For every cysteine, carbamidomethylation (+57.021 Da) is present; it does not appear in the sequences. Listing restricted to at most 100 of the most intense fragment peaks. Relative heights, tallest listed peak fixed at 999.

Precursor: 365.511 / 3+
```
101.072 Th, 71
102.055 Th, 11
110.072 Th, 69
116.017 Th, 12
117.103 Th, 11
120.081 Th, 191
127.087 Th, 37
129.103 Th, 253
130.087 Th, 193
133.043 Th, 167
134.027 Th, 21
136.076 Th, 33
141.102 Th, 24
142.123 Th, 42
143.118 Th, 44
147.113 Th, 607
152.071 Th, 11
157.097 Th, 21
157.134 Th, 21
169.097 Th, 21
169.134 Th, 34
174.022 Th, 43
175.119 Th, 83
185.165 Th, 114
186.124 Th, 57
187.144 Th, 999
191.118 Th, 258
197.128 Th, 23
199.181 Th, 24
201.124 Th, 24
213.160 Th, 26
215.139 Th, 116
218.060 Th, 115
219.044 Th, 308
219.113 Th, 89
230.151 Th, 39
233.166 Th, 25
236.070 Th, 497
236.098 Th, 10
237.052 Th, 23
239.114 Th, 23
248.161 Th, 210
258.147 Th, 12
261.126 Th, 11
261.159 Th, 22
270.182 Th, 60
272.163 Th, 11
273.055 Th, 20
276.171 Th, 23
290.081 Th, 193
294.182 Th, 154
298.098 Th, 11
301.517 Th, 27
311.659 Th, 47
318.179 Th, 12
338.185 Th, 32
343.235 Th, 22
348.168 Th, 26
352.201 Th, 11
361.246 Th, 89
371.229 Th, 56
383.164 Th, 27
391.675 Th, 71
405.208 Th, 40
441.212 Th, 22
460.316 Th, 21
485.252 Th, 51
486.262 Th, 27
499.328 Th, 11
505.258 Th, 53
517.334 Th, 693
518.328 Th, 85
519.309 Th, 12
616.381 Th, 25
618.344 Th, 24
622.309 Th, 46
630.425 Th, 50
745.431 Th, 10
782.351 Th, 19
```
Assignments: 175.119 is y1 +R | 338.185 is y2 +Y | 485.252 is y3 +F | 622.309 is y4 +H | 311.659 is y4++ | 782.351 is y5 +C | 391.675 is y5++ | 441.212 is y6++ +V | 383.164 is y5-NH3++ | 186.124 is a2 | 110.072 is Imm-H | 120.081 is Imm-F | 133.043 is Imm-C(cam) | 136.076 is Imm-Y
Rank 1: NVVCHFYR, probability 90%
Modified residues: only the fixed ones
Molecular formula: C49H71N15O12S
Bond coverage: 6 of 7
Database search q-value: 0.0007
Precursor neutral mass: 1093.511 Da

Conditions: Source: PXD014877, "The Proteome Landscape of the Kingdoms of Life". Sample conditions: organism: Gallus gallus; fraction: high-pH fraction 7. Protease used: trypsin. Fragmentation was carried out by HCD, with Q Exactive as the instrument.